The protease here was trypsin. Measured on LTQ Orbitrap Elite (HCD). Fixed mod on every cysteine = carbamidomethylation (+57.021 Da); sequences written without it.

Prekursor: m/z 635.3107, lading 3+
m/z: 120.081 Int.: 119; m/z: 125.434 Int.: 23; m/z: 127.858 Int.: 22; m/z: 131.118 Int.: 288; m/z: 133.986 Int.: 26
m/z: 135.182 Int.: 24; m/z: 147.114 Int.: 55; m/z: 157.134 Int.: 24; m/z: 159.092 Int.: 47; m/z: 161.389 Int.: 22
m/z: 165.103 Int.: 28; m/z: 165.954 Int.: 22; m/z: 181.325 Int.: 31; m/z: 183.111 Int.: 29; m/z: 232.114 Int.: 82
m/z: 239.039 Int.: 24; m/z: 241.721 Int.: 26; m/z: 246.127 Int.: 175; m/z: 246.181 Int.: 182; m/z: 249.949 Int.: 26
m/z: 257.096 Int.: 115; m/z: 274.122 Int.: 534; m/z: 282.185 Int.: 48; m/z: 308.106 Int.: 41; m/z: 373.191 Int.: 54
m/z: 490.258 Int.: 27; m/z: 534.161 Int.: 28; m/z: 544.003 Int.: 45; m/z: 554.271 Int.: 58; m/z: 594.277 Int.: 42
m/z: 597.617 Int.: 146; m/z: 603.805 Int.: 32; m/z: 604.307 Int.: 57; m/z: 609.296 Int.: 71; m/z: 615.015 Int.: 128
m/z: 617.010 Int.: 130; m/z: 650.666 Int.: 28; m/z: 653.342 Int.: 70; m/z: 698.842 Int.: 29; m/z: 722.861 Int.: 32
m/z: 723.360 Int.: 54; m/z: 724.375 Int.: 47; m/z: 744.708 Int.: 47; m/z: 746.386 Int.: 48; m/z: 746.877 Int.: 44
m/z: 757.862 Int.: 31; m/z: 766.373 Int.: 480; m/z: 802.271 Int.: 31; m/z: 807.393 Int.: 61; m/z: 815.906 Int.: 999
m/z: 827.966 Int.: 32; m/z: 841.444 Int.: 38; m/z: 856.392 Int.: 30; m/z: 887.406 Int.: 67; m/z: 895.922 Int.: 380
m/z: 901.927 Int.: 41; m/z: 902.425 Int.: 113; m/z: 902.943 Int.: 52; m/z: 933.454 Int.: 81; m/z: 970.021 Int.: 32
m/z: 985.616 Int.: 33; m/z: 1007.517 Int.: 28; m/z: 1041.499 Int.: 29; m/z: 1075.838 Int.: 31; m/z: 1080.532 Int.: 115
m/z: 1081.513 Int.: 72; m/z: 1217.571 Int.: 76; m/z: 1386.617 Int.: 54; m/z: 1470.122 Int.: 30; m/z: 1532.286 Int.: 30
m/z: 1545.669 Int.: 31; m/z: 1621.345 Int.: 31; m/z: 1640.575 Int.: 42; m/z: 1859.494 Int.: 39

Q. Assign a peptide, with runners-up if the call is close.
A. LCVSNIHFNLTDEDVK
P(correct): 99%
Also possible: -

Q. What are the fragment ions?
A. 147.114 y1, 246.181 y2, 490.258 y4, 933.454 y8, 1080.532 y9, 1217.571 y10, 609.296 y10++, 722.861 y12++, 766.373 y13++, 815.906 y14++, 895.922 y15++, 597.617 y15+++, 274.122 b2, 373.191 b3, 757.862 y13-NH3++, 887.406 y15-NH3++, 807.393 b7-NH3, 698.842 b12-H2O++, 246.127 a2, 120.081 imm F, 723.360 y12++ iso1